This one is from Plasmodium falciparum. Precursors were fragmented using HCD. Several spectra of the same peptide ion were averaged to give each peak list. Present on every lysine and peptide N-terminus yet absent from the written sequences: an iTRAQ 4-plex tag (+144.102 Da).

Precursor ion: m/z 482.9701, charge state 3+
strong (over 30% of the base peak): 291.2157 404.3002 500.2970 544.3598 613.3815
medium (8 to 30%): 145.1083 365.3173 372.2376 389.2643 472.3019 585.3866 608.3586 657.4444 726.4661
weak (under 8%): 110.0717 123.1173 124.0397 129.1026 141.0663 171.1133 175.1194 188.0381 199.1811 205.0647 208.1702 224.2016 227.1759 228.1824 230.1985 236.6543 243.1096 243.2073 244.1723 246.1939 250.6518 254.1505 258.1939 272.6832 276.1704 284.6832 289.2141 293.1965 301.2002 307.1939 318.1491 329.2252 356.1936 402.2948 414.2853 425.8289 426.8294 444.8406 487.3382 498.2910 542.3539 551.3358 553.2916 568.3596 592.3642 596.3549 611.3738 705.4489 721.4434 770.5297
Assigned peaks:
- 145.1083: tag ion
- 171.1133: int(IG)
- 199.1811: int(IL-CO)
- 205.0647: int(GM(ox))
- 227.1759: int(IL)
- 230.1985: a1
- 243.1096: int(NQ)
- 244.1723: y3-CH4SO++
- 258.1939: b1
- 276.1704: y3++
- 291.2157: y1
- 318.1491: int(IGM(ox))
- 356.1936: int(NQI)
- 372.2376: b2
- 404.3002: y2
- 472.3019: a3
- 487.3382: y3-CH4SO
- 500.2970: b3
- 544.3598: y4-CH4SO
- 551.3358: y3
- 585.3866: a4
- 596.3549: b4-NH3
- 608.3586: y4
- 613.3815: b4
- 657.4444: y5-CH4SO
- 721.4434: y5
- 726.4661: b5
- 770.5297: y6-CH4SO
Best match: LNQILIGM(ox)LK (very strong)
Matched intensity: 76%